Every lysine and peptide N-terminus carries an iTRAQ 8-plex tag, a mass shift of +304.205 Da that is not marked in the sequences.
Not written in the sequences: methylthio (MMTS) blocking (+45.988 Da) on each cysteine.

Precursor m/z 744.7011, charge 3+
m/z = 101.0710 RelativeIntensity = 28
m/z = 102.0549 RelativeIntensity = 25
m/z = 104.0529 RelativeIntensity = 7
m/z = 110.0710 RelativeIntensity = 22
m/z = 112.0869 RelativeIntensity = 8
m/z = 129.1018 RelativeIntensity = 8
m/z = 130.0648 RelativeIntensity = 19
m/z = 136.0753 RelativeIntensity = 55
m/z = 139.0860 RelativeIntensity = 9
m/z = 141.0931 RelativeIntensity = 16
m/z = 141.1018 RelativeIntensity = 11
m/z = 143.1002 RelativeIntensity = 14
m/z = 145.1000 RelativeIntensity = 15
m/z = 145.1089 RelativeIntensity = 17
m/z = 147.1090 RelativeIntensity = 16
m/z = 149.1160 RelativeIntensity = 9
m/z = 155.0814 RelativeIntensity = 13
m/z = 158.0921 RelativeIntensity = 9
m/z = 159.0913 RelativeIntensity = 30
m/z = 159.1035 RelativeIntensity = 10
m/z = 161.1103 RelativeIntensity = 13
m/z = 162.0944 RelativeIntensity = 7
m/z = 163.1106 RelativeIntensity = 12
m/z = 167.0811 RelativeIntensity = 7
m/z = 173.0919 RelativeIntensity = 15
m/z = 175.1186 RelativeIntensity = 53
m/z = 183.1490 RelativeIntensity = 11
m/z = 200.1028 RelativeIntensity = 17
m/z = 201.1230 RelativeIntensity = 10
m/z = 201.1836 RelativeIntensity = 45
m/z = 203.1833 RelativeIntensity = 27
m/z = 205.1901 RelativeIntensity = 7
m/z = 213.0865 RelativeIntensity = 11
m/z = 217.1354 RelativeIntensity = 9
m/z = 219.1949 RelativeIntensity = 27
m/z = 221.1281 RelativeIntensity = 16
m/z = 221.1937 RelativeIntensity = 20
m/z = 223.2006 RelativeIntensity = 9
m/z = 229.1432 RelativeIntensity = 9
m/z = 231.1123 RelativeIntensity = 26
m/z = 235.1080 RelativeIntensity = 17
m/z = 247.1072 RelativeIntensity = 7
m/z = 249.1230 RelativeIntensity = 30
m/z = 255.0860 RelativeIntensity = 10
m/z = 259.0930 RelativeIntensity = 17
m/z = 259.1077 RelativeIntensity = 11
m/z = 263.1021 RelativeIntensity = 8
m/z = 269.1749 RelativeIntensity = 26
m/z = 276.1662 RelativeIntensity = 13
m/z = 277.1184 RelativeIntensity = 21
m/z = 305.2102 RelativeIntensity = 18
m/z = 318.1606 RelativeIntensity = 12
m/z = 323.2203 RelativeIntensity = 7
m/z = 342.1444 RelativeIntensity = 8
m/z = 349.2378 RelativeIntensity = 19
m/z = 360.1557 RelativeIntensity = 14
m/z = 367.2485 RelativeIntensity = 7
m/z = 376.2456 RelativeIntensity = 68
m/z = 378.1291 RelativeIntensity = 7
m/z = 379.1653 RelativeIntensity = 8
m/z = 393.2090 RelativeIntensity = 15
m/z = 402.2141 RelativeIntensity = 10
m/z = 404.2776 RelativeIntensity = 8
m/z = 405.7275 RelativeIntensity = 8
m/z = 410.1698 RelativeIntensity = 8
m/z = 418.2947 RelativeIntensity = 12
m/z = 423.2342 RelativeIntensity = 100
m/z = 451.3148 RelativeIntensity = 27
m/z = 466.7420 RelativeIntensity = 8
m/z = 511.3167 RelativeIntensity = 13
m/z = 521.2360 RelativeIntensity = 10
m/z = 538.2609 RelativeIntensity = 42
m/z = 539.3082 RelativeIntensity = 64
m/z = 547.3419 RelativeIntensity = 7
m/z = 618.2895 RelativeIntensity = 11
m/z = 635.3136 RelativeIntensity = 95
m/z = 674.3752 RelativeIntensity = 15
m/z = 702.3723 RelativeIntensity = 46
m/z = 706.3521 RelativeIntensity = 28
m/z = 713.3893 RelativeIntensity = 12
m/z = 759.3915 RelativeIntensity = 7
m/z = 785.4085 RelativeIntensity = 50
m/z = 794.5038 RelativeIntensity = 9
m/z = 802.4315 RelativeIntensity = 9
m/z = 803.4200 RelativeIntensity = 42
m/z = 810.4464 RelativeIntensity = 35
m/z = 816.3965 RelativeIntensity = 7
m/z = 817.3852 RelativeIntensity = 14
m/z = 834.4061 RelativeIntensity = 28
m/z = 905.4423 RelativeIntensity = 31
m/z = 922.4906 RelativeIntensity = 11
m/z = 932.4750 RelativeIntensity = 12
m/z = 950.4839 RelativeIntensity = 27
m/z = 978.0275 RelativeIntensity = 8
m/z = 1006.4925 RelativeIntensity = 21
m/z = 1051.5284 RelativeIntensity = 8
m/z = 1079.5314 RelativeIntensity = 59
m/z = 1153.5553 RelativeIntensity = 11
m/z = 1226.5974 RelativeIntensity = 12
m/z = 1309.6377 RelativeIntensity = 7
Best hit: AYYTFEFTAQAPN(+0.98)FTR
How sure: almost certain
Chemical formula: C98[13C]7H146N23[15N]O30
Backbone bonds with an ion: 15 of 15
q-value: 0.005
Precursor neutral mass: 2231.081 Da
Matched peaks:
  101.0710 immonium Q
  102.0549 immonium E
  112.0869 immonium R-NH3
  136.0753 immonium Y
  155.0814 internal-TA-H2O
  158.0921 y1-NH3
  173.0919 internal-TA
  175.1186 y1
  200.1028 internal-AQ
  213.0865 internal-PN(+0.98)
  221.1281 internal-TF-CO
  231.1123 internal-TF-H2O
  235.1080 internal-N(+0.98)F-CO
  249.1230 internal-TF
  259.1077 internal-FE-H2O
  263.1021 internal-N(+0.98)F
  276.1662 y2
  277.1184 internal-FE
  305.2102 cleaved tag
  318.1606 y5 2+
  360.1557 internal-PN(+0.98)F
  376.2456 b1
  423.2342 y3
  511.3167 a2
  521.2360 y4-NH3
  538.2609 y4
  539.3082 b2
  618.2895 y5-NH3
  635.3136 y5
  674.3752 a3
  702.3723 b3
  706.3521 y6
  785.4085 b4-H2O
  803.4200 b4
  816.3965 y7-H2O
  817.3852 y7-NH3
  834.4061 y7
  905.4423 y8
  922.4906 a5
  932.4750 b5-H2O
  950.4839 b5
  1006.4925 y9
  1079.5314 b6
  1153.5553 y10
  1226.5974 b7
  1309.6377 b8-H2O

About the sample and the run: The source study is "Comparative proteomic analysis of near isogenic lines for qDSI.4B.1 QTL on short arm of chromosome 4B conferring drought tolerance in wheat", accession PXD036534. In terms of species, the sample is from Triticum aestivum. Proteins were proteolysed with trypsin. Data acquired on Q Exactive HF.